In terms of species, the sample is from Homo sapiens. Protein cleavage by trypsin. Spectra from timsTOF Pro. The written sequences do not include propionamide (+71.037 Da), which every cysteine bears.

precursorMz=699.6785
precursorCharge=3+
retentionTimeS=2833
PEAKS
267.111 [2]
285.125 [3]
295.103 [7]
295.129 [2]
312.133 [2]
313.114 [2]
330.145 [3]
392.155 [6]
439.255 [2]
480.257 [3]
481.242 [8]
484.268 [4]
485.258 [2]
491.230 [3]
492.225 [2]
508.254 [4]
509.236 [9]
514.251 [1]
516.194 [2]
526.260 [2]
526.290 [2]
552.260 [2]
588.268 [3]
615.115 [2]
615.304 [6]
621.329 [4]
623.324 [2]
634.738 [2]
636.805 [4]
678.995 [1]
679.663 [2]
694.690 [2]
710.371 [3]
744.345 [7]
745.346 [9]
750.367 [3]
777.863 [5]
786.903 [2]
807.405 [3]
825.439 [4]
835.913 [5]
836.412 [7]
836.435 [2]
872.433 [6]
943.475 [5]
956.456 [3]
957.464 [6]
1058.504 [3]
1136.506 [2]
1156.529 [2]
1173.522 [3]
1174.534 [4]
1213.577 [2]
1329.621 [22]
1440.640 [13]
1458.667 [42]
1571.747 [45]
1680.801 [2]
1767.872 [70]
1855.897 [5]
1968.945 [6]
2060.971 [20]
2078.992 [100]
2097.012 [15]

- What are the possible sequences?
  QGGSPVIEGVDDAKEMAHTR
Confidence: firm, 99%
Alternatives: none found

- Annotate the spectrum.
  312.133  b4-H2O
313.114  b4-NH3
330.145  b4
439.255  int(PVIE)
484.268  y4
508.254  b6-H2O
509.236  b6-NH3
526.260  b6
615.304  y5
621.329  b7-H2O
636.805  y11++
744.345  y6
750.367  b8-H2O
777.863  y14-NH3++
807.405  b9-H2O
835.913  y15++
836.412  y15++ M+1
872.433  y7
943.475  y8
956.456  y18++
1058.504  y9
1136.506  b12-H2O
1173.522  y10
1174.534  y10 M+1
1329.621  y12
1440.640  y13-H2O
1458.667  y13
1571.747  y14
1767.872  y16
1968.945  y19
2097.012  precursor